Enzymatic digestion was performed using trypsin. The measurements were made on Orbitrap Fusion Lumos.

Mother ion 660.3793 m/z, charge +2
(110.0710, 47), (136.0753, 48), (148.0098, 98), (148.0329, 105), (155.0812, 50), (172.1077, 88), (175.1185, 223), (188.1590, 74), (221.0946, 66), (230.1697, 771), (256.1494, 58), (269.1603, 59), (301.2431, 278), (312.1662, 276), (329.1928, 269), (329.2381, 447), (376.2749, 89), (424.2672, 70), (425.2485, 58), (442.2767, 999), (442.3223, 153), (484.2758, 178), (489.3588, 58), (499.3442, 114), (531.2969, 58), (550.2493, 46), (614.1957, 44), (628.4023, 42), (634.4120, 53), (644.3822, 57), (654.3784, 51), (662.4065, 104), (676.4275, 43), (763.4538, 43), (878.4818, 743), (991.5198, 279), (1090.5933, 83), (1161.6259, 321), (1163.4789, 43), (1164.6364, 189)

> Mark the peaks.
y1 +R (175.12), y3 +PG (329.19), y4 +L (442.28), y9 (991.52), b1 +[+229.1629]-V (329.24), b2 +I (442.32), b3 +G (499.34), b4 +Y (662.41), b5 +T (763.45), b6 +D (878.48), y3-17 (312.17), y4-18 (424.27), y4-17 (425.25), a1 (301.24), a4 (634.41), PG internal (155.08), Imm-Y (136.08), cleaved tag (230.17)

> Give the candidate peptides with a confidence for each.
1. [+229.1629]-VIGYTDLPGR (0.99)